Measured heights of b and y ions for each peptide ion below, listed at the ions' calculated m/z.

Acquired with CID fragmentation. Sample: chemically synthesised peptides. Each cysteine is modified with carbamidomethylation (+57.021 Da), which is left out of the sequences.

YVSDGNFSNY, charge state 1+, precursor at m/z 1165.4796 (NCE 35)
383.156/1 = y3
465.198/7 = b4
522.219/2 = b5
530.225/7 = y4
636.262/13 = b6
644.267/5 = y5
701.289/18 = y6
783.331/35 = b7
816.316/16 = y7
870.363/23 = b8
903.348/100 = y8
984.406/76 = b9
1002.416/26 = y9

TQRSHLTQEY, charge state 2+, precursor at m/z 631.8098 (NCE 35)
182.081/1 = y1
230.114/6 = b2
311.124/3 = y2
362.198/3 = b6 2+
386.215/6 = b3
412.722/6 = b7 2+
439.182/4 = y3
473.247/4 = b4
476.752/27 = b8 2+
517.257/1 = y8 2+
540.230/9 = y4
541.273/100 = b9 2+
610.306/22 = b5
653.314/3 = y5
723.390/44 = b6
790.373/3 = y6
824.437/14 = b7
877.405/4 = y7
952.496/9 = b8
1033.506/4 = y8

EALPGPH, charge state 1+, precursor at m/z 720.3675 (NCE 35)
253.130/9 = y2
310.151/4 = y3
407.204/100 = y4
520.288/9 = y5
565.298/2 = b6
591.325/2 = y6

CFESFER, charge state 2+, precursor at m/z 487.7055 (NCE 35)
175.119/8 = y1
304.162/9 = y2
308.106/27 = b2
437.149/27 = b3
451.230/15 = y3
524.181/3 = b4
538.262/53 = y4
667.305/100 = y5
800.292/3 = b6
814.373/5 = y6

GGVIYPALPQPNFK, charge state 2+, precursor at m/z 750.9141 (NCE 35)
327.203/9 = b4
457.758/1 = y8 2+
490.266/30 = b5
505.277/15 = y4
506.285/13 = y9 2+
587.319/4 = b6
587.816/24 = y10 2+
633.336/2 = y5
644.358/7 = y11 2+
658.356/10 = b7
693.893/8 = y12 2+
722.403/10 = y13 2+
730.388/50 = y6
771.440/31 = b8
843.472/8 = y7
868.493/3 = b9
914.509/5 = y8
996.551/13 = b10
1011.562/100 = y9
1174.625/17 = y10
1207.647/2 = b12
1354.715/3 = b13